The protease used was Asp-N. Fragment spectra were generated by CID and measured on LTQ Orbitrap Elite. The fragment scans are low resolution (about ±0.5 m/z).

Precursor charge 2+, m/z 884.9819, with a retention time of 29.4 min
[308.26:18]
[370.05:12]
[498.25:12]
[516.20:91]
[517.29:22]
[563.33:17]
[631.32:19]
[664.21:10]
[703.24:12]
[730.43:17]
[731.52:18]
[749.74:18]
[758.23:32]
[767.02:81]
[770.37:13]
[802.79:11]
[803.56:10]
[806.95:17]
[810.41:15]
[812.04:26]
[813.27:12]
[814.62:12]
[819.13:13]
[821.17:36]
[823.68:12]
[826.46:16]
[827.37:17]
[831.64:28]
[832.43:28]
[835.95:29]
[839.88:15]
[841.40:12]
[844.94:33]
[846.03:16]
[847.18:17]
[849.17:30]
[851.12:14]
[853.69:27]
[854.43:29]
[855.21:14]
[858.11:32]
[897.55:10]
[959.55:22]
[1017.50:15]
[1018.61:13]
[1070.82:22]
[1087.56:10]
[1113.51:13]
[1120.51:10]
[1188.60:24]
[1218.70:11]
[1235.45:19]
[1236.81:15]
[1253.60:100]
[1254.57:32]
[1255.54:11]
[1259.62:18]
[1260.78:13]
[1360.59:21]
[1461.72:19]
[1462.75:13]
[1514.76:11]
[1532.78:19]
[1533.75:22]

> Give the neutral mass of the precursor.
Take the m/z, subtract 1.00728, multiply what remains by 2, and you get 1767.949 Da.

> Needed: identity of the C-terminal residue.
The residue is lysine (K).

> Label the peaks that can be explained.
516.20 (y5), 631.32 (y6 +D), 730.43 (y7 +V), 959.55 (y9 +KT), 1087.56 (y10 +Q), 1188.60 (y11 +T), 1259.62 (y12 +A), 1360.59 (y13 +T), 1461.72 (y14 +T), 731.52 (y14++), 1532.78 (y15 +A), 767.02 (y15++), 308.26 (b3 +VHA), 810.41 (b8), 1253.60 (b12), 812.04 (b16++), 498.25 (y5-H2O), 1514.76 (y15-H2O), 563.33 (b6-H2O), 664.21 (b7-H2O), 1120.51 (b11-H2O), 517.29 (y5 13C), 1254.57 (b12 13C), 1260.78 (y12 13C), 1462.75 (y14 13C), 1533.75 (y15 13C)

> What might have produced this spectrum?
VHATTATQKTVDGPSKK
Confidence: near certain, 99%

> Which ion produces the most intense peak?
Peak at m/z 1253.60, assigned b12: the first 12 residues (VHATTATQKTVD), charge 1+.